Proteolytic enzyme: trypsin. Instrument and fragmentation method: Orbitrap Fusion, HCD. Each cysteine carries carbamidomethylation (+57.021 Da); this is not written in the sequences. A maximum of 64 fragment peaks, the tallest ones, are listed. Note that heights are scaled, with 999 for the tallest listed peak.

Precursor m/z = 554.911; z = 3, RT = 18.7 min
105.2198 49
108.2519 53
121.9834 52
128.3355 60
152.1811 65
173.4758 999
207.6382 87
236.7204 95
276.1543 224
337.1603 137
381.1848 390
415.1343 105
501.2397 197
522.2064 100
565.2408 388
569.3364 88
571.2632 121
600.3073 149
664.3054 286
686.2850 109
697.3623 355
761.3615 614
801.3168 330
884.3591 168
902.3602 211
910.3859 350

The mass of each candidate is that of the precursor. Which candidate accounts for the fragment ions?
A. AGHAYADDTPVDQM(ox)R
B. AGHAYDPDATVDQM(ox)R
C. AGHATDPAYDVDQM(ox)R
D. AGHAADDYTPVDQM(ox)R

Option: A; peptide: AGHAYADDTPVDQM(ox)R. A count of matched b and y ions gives 9 for A, 3 for B, 3 for C and 7 for D.

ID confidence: near certain
Fragment annotation:
y(6): 761.3615
y(6)²⁺: 381.1848
y(4): 565.2408
y(6)-CH4SO: 697.3623
b(8): 801.3168
y(5): 664.3054
b(9): 902.3602
y(4)-CH4SO: 501.2397
b(9)-H2O: 884.3591
y(5)-CH4SO: 600.3073
b(4): 337.1603
b(6): 571.2632
b(7): 686.2850